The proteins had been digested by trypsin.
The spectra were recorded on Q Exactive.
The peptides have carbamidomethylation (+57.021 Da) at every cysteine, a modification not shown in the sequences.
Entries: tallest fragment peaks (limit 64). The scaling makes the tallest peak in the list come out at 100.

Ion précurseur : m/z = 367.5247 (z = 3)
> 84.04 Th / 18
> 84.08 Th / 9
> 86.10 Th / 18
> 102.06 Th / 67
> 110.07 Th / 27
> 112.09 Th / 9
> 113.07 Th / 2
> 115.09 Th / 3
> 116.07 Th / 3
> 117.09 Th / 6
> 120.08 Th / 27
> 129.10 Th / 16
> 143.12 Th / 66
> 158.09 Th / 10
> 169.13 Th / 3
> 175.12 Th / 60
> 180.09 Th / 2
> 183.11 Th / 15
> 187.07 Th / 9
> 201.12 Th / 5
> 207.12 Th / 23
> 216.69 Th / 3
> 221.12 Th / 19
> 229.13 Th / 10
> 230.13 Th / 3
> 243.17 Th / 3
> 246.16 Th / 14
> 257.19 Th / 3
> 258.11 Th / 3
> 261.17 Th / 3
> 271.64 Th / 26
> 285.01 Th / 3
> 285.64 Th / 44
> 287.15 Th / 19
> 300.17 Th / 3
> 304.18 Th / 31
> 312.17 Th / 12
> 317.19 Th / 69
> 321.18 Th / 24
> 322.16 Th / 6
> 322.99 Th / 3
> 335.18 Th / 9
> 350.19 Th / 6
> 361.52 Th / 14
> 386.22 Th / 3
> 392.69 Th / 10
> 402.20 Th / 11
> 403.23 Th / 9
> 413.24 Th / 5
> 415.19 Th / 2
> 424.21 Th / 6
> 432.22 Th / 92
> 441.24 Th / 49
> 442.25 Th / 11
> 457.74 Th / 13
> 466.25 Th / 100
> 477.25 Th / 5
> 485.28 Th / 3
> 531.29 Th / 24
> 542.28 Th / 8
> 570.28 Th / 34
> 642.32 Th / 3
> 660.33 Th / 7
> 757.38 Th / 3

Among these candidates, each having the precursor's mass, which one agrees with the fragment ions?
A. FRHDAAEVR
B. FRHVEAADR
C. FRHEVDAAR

Which one? C, FRHEVDAAR.

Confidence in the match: 0.99
Annotated peaks: 432.22: y(4), 317.19: y(3), 102.06: E immonium, 175.12: y(1), 441.24: b(3), 285.64: b(4)^2+, 570.28: b(4), 304.18: b(2), 120.08: F immonium, 110.07: H immonium, 531.29: y(5), 221.12: b(3)^2+, 287.15: b(2)-NH3, 84.04: E-H2O immonium, 246.16: y(2), 361.52: prec-H2O^3+, 392.69: b(6)^2+, 229.13: y(2)-NH3, 158.09: y(1)-NH3, 335.18: b(5)^2+, 112.09: R-NH3 immonium, 187.07: int(DA), 660.33: y(6), 424.21: b(3)-NH3, 477.25: y(8)^2+, 413.24: a(3), 642.32: y(6)-H2O, 300.17: y(3)-NH3, 258.11: int(DAA), 415.19: y(4)-NH3